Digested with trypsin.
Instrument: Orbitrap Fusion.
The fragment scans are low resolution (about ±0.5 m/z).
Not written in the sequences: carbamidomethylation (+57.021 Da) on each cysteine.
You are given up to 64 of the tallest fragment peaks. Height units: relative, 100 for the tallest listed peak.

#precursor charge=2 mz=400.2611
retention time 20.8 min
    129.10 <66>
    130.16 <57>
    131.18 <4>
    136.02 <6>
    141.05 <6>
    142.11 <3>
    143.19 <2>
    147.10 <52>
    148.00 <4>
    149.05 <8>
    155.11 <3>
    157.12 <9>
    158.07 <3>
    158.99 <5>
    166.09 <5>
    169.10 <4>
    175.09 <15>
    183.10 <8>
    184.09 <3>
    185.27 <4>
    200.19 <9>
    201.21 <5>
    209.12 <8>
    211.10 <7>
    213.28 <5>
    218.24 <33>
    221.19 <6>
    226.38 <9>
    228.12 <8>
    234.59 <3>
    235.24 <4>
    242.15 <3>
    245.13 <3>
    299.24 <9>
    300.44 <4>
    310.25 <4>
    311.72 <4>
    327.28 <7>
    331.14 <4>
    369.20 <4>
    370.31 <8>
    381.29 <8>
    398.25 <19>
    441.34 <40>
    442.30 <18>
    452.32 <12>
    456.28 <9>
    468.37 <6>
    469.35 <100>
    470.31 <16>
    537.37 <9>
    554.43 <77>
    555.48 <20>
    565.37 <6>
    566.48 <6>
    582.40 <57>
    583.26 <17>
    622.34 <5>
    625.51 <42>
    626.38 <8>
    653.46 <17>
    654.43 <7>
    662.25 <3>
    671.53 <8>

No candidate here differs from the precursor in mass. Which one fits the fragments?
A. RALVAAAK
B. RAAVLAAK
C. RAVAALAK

Chosen: C (RAVAALAK).

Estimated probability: 99%
Marked peaks: 129.10 = a1, 147.10 = y1, 200.19 = a2 or y2-H2O, 211.10 = b2-NH3, 218.24 = y2, 228.12 = b2, 299.24 = a3, 310.25 = b3-NH3, 327.28 = b3, 370.31 = a4, 381.29 = b4-NH3, 398.25 = b4, 452.32 = b5-NH3, 456.28 = y5-NH3, 469.35 = b5, 470.31 = b5 13C, 565.37 = b6-NH3, 582.40 = b6, 583.26 = b6 13C, 653.46 = b7, 654.43 = b7 13C